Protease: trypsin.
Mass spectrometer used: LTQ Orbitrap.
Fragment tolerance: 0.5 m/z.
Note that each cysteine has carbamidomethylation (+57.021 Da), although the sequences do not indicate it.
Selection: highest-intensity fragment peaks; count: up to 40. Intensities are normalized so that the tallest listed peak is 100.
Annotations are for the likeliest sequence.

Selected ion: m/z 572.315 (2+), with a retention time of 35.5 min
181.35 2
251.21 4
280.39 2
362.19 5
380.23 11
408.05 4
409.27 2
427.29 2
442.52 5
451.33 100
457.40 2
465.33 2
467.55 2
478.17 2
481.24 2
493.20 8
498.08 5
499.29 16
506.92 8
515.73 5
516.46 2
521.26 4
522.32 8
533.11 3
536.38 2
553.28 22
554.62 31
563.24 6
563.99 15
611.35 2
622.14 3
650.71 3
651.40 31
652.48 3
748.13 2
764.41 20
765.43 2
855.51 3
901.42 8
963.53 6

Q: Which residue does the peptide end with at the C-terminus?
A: Arginine [R].

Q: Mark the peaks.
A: 362.19: b(3)-H2O; 380.23: b(3); 408.05: y(3); 451.33: y(7)²⁺; 493.20: b(4); 506.92: y(8)-H2O²⁺; 515.73: y(8)²⁺; 522.32: y(4); 563.24: p-H2O²⁺; 622.14: b(5); 651.40: y(5); 652.48: y(5) M+1; 764.41: y(6); 765.43: y(6) M+1; 901.42: y(7); 963.53: b(8)

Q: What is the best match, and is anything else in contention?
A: LEHLENQVR[+6.0201], 0.99